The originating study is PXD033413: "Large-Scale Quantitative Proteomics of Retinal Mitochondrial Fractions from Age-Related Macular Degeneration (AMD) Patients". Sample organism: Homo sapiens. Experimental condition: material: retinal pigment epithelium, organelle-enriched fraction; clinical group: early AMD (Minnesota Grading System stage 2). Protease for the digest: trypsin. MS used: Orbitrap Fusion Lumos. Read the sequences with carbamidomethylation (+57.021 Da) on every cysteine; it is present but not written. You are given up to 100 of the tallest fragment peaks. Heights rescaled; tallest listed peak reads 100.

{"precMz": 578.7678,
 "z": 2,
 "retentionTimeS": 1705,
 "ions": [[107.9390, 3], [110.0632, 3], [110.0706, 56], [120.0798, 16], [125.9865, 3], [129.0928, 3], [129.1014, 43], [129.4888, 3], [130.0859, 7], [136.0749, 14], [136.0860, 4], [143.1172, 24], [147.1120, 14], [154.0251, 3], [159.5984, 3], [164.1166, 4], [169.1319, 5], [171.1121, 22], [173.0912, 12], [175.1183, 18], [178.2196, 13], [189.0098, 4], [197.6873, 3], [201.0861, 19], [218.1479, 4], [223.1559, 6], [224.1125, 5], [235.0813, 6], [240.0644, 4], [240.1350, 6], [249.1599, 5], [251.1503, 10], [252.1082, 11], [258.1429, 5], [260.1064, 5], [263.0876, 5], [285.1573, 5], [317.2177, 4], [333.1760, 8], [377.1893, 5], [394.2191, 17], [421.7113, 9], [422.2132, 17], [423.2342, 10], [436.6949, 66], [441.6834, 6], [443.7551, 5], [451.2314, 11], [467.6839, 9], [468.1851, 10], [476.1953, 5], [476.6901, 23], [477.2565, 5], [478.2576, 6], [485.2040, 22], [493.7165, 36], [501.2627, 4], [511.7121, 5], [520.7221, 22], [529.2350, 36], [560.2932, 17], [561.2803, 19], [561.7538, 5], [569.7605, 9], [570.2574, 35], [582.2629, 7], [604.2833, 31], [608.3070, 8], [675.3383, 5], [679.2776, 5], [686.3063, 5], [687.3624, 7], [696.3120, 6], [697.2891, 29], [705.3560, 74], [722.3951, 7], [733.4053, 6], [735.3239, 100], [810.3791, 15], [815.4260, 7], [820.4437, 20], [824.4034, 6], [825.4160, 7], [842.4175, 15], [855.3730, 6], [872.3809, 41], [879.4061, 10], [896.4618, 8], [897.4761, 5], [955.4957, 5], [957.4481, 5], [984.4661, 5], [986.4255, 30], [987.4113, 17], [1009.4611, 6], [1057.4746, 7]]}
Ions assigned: 175.1183 y1; 604.2833 y5; 735.3239 y6; 872.3809 y7; 436.6949 y7^2+; 986.4255 y8; 493.7165 y8^2+; 529.2350 y9^2+; 171.1121 b2; 285.1573 b3; 422.2132 b4; 485.2040 y8-17^2+; 520.7221 y9-17^2+; 143.1172 a2; 394.2191 a4; 569.7605 p-18^2+; 570.2574 p-17^2+; 224.1125 int NH-28; 252.1082 int NH; 110.0706 imm. H; 120.0798 imm. F
Match: VANHMD[Dehydrated]GFQR [highly likely, 85%]; something else [less likely, 15%]
Modified residues: dehydration on D6
Calculated mass: 1155.5244 Da
Precursor mass error: -2.9 ppm
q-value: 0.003
Organism: Homo sapiens